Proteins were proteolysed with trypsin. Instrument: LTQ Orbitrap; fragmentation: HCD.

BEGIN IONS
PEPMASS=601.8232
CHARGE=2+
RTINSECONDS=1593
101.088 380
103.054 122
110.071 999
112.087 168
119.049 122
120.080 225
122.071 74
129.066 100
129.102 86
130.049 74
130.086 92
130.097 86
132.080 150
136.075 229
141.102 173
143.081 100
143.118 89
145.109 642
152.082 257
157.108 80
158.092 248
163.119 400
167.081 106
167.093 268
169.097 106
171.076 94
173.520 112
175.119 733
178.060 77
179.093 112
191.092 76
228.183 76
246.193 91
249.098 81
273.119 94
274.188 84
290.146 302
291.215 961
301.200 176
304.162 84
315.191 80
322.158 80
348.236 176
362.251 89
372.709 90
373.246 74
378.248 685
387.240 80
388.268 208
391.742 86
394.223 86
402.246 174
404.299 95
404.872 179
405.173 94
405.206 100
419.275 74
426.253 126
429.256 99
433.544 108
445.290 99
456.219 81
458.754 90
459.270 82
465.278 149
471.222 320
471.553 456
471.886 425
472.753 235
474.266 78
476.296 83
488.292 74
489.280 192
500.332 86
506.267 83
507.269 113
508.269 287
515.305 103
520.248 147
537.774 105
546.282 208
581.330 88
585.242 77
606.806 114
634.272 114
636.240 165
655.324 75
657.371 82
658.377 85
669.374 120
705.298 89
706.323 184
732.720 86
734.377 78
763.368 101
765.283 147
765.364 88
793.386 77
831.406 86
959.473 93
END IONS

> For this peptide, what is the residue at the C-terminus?
That is arginine (R).

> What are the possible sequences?
[+144.1021]-VQGVEFSHR
Estimated confidence: firm, 98%

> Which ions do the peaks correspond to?
imm(H) = 110.071, y1 = 175.119, intact tag = 145.109, y1-NH3 = 158.092, imm(F) = 120.080, y4 = 546.282, imm(R-NH3) = 112.087, b3 = 429.256, y8 = 959.473, y7 = 831.406, b5 = 657.371, y1-H2O = 157.108

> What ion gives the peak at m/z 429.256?
The ion observed at m/z 429.256 is b3. It represents the first 3 residues (VQG), charge 1+.

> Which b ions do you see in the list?
b3 and b5.

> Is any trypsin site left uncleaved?
None.

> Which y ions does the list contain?
y1, y4, y7 and y8.